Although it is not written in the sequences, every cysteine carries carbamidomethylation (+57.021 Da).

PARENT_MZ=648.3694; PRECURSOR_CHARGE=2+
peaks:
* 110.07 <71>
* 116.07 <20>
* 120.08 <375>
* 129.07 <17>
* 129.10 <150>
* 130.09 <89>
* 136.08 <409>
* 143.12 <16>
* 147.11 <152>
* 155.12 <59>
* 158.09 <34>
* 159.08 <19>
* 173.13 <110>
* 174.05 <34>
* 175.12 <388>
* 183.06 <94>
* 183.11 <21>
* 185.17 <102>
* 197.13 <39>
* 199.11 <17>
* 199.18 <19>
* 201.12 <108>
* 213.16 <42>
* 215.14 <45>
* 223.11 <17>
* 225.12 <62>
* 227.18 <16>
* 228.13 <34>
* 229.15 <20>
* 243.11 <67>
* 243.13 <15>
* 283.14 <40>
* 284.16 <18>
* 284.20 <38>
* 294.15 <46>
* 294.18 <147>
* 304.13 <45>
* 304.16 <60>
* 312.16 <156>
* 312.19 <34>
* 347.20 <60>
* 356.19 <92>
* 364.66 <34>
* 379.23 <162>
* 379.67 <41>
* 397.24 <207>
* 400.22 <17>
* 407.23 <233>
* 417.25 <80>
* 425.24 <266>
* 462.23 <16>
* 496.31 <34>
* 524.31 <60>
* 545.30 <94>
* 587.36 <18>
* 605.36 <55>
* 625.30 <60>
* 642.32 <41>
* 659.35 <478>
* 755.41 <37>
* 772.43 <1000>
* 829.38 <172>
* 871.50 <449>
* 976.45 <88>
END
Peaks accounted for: 175.12 (y1 +R) | 304.16 (y2 +E) | 417.25 (y3 +I) | 545.30 (y4 +Q) | 659.35 (y5 +N) | 772.43 (y6 +I) | 871.50 (y7 +V) | 225.12 (b2 +(-17.03)-QL) | 312.16 (b3 +S) | 425.24 (b4 +L) | 524.31 (b5 +V) | 158.09 (y1-17) | 400.22 (y3-17) | 642.32 (y5-17) | 294.15 (b3-18) | 407.23 (b4-18) | 197.13 (a2) | 284.16 (a3) | 397.24 (a4) | 496.31 (a5) | 173.13 (int. LS-28) | 183.11 (int. LS-18) | 185.17 (int. LV-28) | 201.12 (int. LS) | 213.16 (int. LV) | 215.14 (int. IE-28) | 228.13 (int. IN) | 243.11 (int. NQ) | 243.13 (int. IE) | 356.19 (int. INQ)
Peptide candidates:
1) (-17.03)-QLSLVINQIER	very high, 99%
Modifications: cyclisation to pyroglutamate on the N-terminus
Elemental formula: C57H98N16O18
Monoisotopic mass: 1294.7245 Da
Mass error: -0.2 ppm
Bond coverage: 9 of 10
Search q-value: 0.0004
Observed mass: 1294.724 Da
Order not fixed by the main ion series: Q1-L2

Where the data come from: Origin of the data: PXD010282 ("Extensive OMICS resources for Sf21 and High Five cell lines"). The study's record names Spodoptera frugiperda and Trichoplusia ni. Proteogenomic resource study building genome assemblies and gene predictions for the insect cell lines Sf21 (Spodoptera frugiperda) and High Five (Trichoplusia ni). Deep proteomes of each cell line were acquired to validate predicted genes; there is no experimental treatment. Sample conditions: strain: Sf21; material: cells; extract: tryptic peptides, high pH reversed-phase prefractionated; method: MaxQuant Andromeda peak list, HCD FTMS. Cleaved with trypsin. The software merged each recognised isotope cluster into one peak at charge 1.